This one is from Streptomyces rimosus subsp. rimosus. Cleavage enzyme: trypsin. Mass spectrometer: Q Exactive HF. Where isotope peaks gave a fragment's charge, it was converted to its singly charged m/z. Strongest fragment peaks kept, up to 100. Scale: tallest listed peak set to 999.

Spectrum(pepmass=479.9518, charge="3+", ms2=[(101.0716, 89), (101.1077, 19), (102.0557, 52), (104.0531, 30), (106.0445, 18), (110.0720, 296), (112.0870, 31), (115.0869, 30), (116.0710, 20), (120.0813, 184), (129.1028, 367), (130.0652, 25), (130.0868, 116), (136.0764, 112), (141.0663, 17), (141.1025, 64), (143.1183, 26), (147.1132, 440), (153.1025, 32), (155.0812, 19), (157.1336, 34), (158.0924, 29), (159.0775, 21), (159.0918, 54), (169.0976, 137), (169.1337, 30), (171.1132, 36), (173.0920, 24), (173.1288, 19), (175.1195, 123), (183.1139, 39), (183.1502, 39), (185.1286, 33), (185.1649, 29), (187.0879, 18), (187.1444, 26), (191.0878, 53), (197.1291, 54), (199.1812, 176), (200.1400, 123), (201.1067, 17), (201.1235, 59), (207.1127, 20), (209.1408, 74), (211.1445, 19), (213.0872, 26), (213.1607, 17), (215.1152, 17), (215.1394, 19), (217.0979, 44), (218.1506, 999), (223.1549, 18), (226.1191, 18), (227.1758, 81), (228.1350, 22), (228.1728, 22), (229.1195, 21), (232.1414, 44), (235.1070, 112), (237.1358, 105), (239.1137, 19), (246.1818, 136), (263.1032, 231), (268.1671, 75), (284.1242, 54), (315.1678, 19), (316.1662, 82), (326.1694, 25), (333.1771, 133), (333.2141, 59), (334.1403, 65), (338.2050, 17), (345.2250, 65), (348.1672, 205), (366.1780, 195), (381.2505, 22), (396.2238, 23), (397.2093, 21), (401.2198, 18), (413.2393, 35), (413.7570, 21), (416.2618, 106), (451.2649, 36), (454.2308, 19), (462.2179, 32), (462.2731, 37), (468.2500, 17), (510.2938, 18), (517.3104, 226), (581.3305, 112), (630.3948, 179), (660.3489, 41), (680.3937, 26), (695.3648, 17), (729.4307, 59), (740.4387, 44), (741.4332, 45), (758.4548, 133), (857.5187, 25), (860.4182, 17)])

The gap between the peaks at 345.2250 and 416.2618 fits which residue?
The observed gap, 71.0368, agrees with the residue mass of alanine (A), 71.0371.

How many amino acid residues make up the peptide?
14 residues.

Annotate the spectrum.
175.1195 [y(1)]; 232.1414 [y(2)]; 345.2250 [y(3)]; 416.2618 [y(4)]; 517.3104 [y(5)]; 630.3948 [y(6)]; 758.4548 [y(7)]; 857.5187 [y(8)]; 227.1758 [b(2)]; 413.2393 [b(4)]; 510.2938 [b(5)]; 581.3305 [b(6)]; 680.3937 [b(7)]; 158.0924 [y(1)-NH3]; 215.1152 [y(2)-NH3]; 740.4387 [y(7)-H2O]; 741.4332 [y(7)-NH3]; 199.1812 [a(2)]; 101.0716 [Imm-Q]; 112.0870 [Imm-R-NH3]

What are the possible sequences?
LLADPAVQLTALGR (0.99)

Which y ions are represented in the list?
y1, y2, y3, y4, y5, y6, y7 and y8.

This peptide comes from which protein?
dTDP-6-deoxy-L-talose 4-dehydrogenase (NAD(P)(+)) (tal1, A0ABY3YZP2), residues 20 to 33.